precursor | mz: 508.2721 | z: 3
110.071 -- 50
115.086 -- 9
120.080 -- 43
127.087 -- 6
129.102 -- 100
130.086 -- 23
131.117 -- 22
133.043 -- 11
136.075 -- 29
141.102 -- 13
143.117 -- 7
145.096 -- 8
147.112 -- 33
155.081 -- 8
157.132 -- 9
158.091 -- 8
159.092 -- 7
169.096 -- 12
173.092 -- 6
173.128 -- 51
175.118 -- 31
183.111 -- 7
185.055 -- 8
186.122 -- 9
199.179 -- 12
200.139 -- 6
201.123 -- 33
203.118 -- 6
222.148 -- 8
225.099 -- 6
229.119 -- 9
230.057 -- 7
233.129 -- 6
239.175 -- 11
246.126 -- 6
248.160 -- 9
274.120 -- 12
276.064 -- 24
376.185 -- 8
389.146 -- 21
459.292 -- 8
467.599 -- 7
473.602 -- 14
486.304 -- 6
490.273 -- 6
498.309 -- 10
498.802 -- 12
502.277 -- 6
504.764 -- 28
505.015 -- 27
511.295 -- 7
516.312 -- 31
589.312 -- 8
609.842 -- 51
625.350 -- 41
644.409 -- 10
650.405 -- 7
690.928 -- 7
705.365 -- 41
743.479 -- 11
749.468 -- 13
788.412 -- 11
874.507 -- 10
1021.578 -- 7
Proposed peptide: LC(+57.02)DLFMVKPSK(+57.02)K
ID confidence: medium, 65%
Runners-up: LC(+57.02)DLFMVK(+57.02)PSKK - very low, 5%; other - very low, 30%
Positional isomers that this scan does not fully resolve.
Peak labels (first sequence):
- 147.112: y1
- 516.312: y4
- 644.409: y5
- 743.479: y6
- 874.507: y7
- 1021.578: y8
- 511.295: y8(2+)
- 625.350: y10(2+)
- 705.365: y11(2+)
- 274.120: b2
- 389.146: b3
- 129.102: y1-18
- 130.086: y1-17
- 498.309: y4-18
- 246.126: a2
- 502.277: prec-18(3+)
- 376.185: internal DLF
- 120.080: immonium F
- 133.043: immonium C(cam)

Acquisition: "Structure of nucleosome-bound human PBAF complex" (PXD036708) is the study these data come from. Taxonomy: Homo sapiens. Sample conditions: strain: Expi293F; material: purified recombinant PBAF complex bound to acetylated nucleosome; treatment: DSS cross-linking with ADP-BeF3. For digestion, trypsin was used. Acquisition: HCD on Q Exactive.